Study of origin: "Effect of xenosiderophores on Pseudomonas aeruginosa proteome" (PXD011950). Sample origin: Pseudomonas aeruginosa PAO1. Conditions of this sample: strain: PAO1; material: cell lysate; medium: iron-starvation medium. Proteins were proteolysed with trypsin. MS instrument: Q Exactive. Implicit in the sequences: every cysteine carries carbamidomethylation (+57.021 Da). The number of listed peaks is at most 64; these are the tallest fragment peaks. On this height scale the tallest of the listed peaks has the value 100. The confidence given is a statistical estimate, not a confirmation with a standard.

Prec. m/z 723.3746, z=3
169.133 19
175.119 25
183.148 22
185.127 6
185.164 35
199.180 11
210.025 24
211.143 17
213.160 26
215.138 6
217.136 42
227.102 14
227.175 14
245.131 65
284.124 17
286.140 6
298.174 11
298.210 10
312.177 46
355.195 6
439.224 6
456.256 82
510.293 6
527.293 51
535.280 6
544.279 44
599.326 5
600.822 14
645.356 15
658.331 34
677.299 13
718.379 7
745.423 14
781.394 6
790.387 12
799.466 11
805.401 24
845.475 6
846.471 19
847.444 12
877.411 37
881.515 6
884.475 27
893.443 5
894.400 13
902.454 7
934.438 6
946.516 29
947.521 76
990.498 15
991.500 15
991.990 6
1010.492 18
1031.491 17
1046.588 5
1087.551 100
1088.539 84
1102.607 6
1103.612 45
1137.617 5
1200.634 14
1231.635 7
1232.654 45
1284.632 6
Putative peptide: ILAETIQDPVGPEFMAPPSR
Match probability: 99%
Mods: none
Calculated monoisotopic mass: 2167.0983 Da
Precursor error: +1.7 ppm
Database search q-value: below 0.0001
Species: Pseudomonas aeruginosa
Observed mass: 2167.102 Da
Annotation: 1088.539 y10; 456.256 y4; 527.293 y5; 658.331 y6; 884.475 b8; 175.119 y1; 805.401 y7; 284.124 int. GPE; 1031.491 y9; 227.175 b2; 199.180 a2; 298.210 b3; 1284.632 y12; 934.438 y8; 510.293 b5-H2O; 439.224 y4-NH3; 1137.617 b11